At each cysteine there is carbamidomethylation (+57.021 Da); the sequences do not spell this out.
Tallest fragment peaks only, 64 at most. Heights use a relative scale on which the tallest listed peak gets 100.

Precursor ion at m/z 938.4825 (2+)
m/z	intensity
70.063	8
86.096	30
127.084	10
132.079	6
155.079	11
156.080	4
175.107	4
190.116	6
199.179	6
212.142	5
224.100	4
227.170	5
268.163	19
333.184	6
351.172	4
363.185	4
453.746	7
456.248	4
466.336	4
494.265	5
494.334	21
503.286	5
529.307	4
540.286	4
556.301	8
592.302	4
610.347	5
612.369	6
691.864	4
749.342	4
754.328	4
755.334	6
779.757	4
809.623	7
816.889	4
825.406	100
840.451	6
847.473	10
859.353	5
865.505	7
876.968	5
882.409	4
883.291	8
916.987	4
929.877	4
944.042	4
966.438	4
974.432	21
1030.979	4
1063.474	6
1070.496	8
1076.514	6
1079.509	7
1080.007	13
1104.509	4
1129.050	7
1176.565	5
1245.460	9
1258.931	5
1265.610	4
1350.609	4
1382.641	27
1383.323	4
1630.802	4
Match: LLPGLPEEMGVTYLDTK
Probability correct: 60%
Precursor neutral mass: 1874.950 Da
Peak identities:
70.063	8	immonium P
86.096	30	immonium L/I
127.084	10	unassigned
132.079	6	unassigned
155.079	11	unassigned
156.080	4	unassigned
175.107	4	unassigned
190.116	6	unassigned
199.179	6	a2
212.142	5	unassigned
224.100	4	unassigned
227.170	5	unassigned
268.163	19	unassigned
333.184	6	unassigned
351.172	4	unassigned
363.185	4	y3
453.746	7	unassigned
456.248	4	unassigned
466.336	4	a5
494.265	5	unassigned
494.334	21	b5
503.286	5	unassigned
529.307	4	unassigned
540.286	4	unassigned
556.301	8	unassigned
592.302	4	unassigned
610.347	5	unassigned
612.369	6	unassigned
691.864	4	unassigned
749.342	4	unassigned
754.328	4	unassigned
755.334	6	unassigned
779.757	4	unassigned
809.623	7	unassigned
816.889	4	y15-NH3²⁺
825.406	100	y15²⁺
840.451	6	unassigned
847.473	10	unassigned
859.353	5	unassigned
865.505	7	unassigned
876.968	5	unassigned
882.409	4	unassigned
883.291	8	unassigned
916.987	4	unassigned
929.877	4	unassigned
944.042	4	unassigned
966.438	4	unassigned
974.432	21	unassigned
1030.979	4	unassigned
1063.474	6	unassigned
1070.496	8	unassigned
1076.514	6	unassigned
1079.509	7	unassigned
1080.007	13	unassigned
1104.509	4	unassigned
1129.050	7	unassigned
1176.565	5	unassigned
1245.460	9	unassigned
1258.931	5	unassigned
1265.610	4	unassigned
1350.609	4	unassigned
1382.641	27	y12
1383.323	4	unassigned
1630.802	4	unassigned

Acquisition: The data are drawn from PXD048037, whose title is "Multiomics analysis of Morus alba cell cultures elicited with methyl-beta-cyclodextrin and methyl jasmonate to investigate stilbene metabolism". The sample material stems from Morus alba. Digestion was done with trypsin. Measured on 6550 iFunnel Q-TOF LC/MS (CID).